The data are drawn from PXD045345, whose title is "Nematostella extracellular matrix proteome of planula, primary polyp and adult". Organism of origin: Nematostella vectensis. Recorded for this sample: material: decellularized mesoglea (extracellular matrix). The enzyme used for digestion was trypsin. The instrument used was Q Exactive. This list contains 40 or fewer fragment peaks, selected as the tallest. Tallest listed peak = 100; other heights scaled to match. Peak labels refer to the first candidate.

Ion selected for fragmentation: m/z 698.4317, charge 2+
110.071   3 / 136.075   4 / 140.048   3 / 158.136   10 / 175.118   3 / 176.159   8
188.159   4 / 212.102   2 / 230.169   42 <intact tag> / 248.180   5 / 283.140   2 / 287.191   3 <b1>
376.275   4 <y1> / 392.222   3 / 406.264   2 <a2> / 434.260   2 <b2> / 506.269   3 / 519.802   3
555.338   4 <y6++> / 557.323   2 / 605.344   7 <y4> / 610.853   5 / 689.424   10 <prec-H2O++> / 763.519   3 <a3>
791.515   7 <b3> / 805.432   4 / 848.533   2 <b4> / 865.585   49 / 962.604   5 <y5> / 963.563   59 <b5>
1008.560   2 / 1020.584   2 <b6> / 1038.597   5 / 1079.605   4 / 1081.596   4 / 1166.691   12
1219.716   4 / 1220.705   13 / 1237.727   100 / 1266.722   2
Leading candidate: [TMT6plex]-GFK[TMT6plex]GDGK[TMT6plex] (prob. 99%)
Mods: a TMT 6/10/11-plex tag on the N-terminus, a TMT 6/10/11-plex tag on K3 and a TMT 6/10/11-plex tag on K7
Formula: C55[13C]12H109N12[15N]3O16
Theoretical neutral mass: 1394.8490 Da
Precursor mass error: -0.1 ppm
Explained intensity: 37%
Taxon: Nematostella vectensis
Order taken from the database: none